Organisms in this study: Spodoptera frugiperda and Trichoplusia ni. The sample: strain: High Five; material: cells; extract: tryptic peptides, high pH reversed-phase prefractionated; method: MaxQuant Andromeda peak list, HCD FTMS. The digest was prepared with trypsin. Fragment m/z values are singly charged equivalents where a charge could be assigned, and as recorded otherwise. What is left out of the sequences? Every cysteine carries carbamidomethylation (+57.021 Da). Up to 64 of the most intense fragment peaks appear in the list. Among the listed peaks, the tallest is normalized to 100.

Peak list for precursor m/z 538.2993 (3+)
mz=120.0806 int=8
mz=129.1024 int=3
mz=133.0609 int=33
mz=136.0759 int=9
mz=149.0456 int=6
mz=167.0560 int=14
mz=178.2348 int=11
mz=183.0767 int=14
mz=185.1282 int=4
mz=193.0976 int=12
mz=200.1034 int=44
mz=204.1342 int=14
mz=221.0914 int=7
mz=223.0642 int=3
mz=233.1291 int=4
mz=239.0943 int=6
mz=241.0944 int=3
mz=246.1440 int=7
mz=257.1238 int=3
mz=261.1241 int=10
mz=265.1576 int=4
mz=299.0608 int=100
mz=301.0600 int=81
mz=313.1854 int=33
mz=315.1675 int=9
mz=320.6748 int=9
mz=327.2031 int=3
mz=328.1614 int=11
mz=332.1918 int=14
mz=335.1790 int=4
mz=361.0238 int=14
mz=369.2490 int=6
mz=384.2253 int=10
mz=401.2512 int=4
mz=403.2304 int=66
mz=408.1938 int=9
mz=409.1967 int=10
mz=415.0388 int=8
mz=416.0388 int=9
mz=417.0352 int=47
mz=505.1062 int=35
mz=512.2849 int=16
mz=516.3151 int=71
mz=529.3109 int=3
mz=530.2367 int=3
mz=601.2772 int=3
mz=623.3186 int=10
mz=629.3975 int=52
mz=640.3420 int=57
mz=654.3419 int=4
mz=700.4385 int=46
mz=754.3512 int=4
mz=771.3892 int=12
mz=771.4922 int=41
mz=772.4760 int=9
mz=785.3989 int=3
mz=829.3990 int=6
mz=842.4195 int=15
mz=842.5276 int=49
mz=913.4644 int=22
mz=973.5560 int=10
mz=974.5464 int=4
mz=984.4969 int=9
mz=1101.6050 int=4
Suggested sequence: AQIAQQMAAALIAQGK
Assignment confidence: high
Mods: none; Molecular formula: C69H121N21O21S; Theoretical neutral mass: 1611.8767 Da; Protein: non-specific serine/threonine protein kinase (LOC113492874, A0A7E5VDN2); Taxon: Trichoplusia ni; Order not shown by the fragments: A1-Q2, G15-K16
Assignments: 204.1342 = y(2); 332.1918 = y(3); 403.2304 = y(4); 516.3151 = y(5); 629.3975 = y(6); 700.4385 = y(7); 973.5560 = y(10); 1101.6050 = y(11); 200.1034 = b(2); 313.1854 = b(3); 384.2253 = b(4); 512.2849 = b(5); 640.3420 = b(6); 771.3892 = b(7); 842.4195 = b(8); 913.4644 = b(9); 984.4969 = b(10); 129.1024 = y(1)-H2O; 315.1675 = y(3)-NH3; 183.0767 = b(2)-NH3; 623.3186 = b(6)-NH3; 754.3512 = b(7)-NH3; 185.1282 = IA internal; 257.1238 = QQ internal; 327.2031 = AAAL internal; 328.1614 = AQQ internal; 369.2490 = AALI internal